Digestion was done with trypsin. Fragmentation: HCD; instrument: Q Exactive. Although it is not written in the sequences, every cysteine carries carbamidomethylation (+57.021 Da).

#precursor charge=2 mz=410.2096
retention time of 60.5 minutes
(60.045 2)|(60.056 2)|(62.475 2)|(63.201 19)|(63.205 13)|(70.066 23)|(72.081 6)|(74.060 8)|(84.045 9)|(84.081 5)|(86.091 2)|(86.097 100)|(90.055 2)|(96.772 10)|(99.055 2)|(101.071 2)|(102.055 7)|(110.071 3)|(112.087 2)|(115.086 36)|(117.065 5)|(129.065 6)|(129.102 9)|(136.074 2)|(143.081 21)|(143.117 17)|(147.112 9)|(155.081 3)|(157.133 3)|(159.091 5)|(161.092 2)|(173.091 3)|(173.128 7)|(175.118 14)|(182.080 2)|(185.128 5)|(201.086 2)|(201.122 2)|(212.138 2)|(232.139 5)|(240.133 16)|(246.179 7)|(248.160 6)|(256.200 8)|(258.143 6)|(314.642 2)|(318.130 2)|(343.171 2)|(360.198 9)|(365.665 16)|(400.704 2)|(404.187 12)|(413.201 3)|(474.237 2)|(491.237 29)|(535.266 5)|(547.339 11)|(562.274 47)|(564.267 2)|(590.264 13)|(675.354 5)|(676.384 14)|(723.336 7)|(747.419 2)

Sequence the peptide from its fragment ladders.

Since the precursor at m/z 410.2096 has charge 2+, its neutral mass is 818.405 Da.

y series, C-terminal end first, starting from the mass of water plus a proton (19.018):
y1 175.118: +156.100 = R
y2 232.139: +57.021 = G
y3 360.198: +128.059 = Q
y4 491.237: +131.039 = M
y5 562.274: +71.037 = A
y6 675.354: +113.080 = L/I
What remains between the final y ion and the whole peptide (MH+)? 144.06 = possibly G + S

Reading, N- to C-terminus: [gap 144.06]LAMQGR (unresolved stretches are given as masses). Leu and Ile weigh the same, so both are written L.

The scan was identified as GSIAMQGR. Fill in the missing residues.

144.06 = GS (calculated 144.053)
The whole peptide comes to 818.407 Da, against 818.405 measured.

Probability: 0.99
Identified fragments:
m/z 60.045: Imm-S
m/z 84.045: Imm-Q-NH3
m/z 86.097: Imm-L/I
m/z 101.071: Imm-Q
m/z 112.087: Imm-R-NH3
m/z 117.065: a_2
m/z 175.118: y_1
m/z 232.139: y_2
m/z 240.133: b_3-H2O
m/z 258.143: b_3
m/z 343.171: y_3-NH3
m/z 360.198: y_3
m/z 491.237: y_4
m/z 562.274: y_5
m/z 675.354: y_6